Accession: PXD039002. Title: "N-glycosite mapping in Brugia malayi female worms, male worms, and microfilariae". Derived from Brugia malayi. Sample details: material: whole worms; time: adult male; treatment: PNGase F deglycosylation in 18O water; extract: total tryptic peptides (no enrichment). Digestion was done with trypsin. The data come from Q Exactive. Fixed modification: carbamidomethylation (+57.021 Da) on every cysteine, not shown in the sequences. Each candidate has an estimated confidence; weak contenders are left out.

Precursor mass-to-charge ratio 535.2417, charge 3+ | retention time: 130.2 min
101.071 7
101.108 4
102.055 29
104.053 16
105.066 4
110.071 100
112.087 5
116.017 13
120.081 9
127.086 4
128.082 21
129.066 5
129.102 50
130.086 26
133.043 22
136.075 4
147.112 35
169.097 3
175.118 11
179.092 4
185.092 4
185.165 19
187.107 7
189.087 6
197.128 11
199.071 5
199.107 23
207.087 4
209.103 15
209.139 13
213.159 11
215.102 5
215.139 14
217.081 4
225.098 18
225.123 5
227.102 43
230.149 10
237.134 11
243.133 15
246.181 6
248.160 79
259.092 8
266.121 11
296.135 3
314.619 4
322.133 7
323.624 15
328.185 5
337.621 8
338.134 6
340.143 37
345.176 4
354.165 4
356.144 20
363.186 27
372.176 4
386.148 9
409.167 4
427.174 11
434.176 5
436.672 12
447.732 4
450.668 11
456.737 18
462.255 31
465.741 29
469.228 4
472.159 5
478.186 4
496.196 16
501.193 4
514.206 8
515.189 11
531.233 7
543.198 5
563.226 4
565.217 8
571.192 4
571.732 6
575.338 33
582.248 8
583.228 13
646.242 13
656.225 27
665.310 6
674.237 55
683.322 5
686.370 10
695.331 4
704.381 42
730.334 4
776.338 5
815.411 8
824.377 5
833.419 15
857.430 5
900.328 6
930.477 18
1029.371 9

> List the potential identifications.
MAHSSCPEELVDTK 99%

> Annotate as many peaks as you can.
101.108 [imm(K)] | 102.055 [imm(E)] | 104.053 [imm(M)] | 110.071 [imm(H)] | 129.102 [y1-H2O] | 130.086 [y1-NH3] | 133.043 [imm(C(cam))] | 147.112 [y1] | 185.165 [int. LV-CO] | 187.107 [int. VD-CO] | 189.087 [int. DT-CO] | 199.071 [int. DT-H2O] | 199.107 [int. PE-CO] | 207.087 [int. HS-H2O] | 209.103 [int. AH] | 213.159 [int. LV] | 215.102 [int. VD] | 215.139 [int. EL-CO] | 217.081 [int. DT] | 225.098 [int. HS] | 225.123 [int. EL-H2O] | 227.102 [int. PE] | 230.149 [y2-H2O] | 243.133 [int. EL] | 248.160 [y2] | 259.092 [int. EE] | 296.135 [int. AHS] | 322.133 [b3-H2O] | 328.185 [int. LVD] | 337.621 [b6 2+] | 338.134 [int. PEE-H2O] | 340.143 [b3] | 345.176 [y3-H2O] | 354.165 [int. EEL-H2O] | 356.144 [int. PEE] | 363.186 [y3] | 372.176 [int. EEL] | 386.148 [b7 2+] | 409.167 [b4-H2O] | 427.174 [b4] | 450.668 [b8 2+] | 456.737 [y8-H2O 2+] | 462.255 [y4] | 465.741 [y8 2+] | 469.228 [int. PEEL] | 472.159 [int. HSSC] | 496.196 [b5-H2O] | 514.206 [b5] | 515.189 [b9 2+] | 571.732 [b10 2+] | 575.338 [y5] | 646.242 [a6] | 656.225 [b6-H2O] | 674.237 [b6] | 683.322 [int. PEELVD] | 686.370 [y6-H2O] | 704.381 [y6] | 815.411 [y7-H2O] | 833.419 [y7] | 900.328 [b8] | 930.477 [y8] | 1029.371 [b9]

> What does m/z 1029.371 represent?
m/z 1029.371 is identified as b9, representing the first 9 residues (MAHSSCPEE), charge 1+.

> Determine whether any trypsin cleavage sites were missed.
None were missed.

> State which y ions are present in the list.
y1, y2, y3, y4, y5, y6, y7 and y8.